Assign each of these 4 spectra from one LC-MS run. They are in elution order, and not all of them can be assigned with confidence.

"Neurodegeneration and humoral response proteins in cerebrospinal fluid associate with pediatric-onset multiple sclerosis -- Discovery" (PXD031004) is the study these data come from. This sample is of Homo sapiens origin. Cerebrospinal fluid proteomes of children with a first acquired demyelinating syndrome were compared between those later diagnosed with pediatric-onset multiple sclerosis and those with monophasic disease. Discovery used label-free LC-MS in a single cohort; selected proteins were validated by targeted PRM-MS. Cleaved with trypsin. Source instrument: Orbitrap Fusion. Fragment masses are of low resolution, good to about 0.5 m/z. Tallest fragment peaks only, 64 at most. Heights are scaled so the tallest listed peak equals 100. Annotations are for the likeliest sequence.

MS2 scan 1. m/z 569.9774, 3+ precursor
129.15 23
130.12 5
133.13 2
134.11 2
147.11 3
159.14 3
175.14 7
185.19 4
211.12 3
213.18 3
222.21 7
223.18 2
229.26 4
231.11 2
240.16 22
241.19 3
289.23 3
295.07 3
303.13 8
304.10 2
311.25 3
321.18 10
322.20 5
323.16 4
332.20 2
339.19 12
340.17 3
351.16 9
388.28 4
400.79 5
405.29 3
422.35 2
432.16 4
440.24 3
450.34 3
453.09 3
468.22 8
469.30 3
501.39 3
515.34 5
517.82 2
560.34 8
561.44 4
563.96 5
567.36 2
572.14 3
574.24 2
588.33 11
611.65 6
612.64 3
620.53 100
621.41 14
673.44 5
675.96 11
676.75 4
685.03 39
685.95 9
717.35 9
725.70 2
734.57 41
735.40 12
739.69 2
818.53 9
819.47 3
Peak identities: no ion series assigned
Best hit: unknown

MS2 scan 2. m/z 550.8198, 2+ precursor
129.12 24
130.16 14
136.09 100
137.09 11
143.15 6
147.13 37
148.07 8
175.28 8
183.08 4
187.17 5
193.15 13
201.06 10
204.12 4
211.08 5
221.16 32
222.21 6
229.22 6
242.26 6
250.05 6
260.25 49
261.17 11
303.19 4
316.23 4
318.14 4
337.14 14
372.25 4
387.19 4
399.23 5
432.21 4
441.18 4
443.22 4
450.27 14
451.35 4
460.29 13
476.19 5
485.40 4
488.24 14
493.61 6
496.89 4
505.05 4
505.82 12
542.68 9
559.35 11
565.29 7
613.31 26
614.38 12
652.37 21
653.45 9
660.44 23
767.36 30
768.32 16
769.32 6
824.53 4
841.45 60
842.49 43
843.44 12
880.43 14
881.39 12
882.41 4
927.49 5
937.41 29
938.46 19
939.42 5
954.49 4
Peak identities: y1 = 147.13; b8-NH3 = 937.41; y1-H2O = 129.12; b8-NH3 M+1 = 938.46; b4 = 485.40; b3 = 372.25; y7-H2O = 824.53; y2 = 303.19
Best hit: EELLELARK (50%); LSIEGNIAVGK (10%); EQ[Deamidated]IKLLNNK (5%)
Another sequence also explains some of the peaks.

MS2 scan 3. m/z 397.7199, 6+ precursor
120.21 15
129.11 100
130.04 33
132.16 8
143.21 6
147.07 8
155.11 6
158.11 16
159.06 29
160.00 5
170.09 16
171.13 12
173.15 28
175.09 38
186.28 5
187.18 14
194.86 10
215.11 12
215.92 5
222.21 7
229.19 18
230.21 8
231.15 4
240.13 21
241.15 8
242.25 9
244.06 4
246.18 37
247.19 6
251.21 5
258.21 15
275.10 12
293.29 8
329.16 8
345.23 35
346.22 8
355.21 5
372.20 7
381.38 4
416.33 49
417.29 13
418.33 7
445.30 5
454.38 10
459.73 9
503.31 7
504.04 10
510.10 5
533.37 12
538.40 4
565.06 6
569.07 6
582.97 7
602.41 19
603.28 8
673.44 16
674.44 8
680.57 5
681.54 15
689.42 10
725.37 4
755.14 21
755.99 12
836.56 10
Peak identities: no ion series assigned
Best hit: no reliable match

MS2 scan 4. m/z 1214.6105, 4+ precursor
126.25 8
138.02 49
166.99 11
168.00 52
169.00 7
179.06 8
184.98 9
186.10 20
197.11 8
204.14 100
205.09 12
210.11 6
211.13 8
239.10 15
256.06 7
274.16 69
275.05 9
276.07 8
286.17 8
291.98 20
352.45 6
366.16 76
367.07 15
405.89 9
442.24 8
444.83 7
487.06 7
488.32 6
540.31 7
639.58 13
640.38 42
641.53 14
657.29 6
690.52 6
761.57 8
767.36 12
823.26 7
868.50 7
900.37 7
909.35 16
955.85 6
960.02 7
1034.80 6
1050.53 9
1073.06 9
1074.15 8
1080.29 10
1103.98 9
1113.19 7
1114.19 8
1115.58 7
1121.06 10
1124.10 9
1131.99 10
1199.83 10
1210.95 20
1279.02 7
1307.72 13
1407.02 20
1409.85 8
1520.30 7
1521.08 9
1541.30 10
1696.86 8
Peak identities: no ion series assigned
Best hit: none found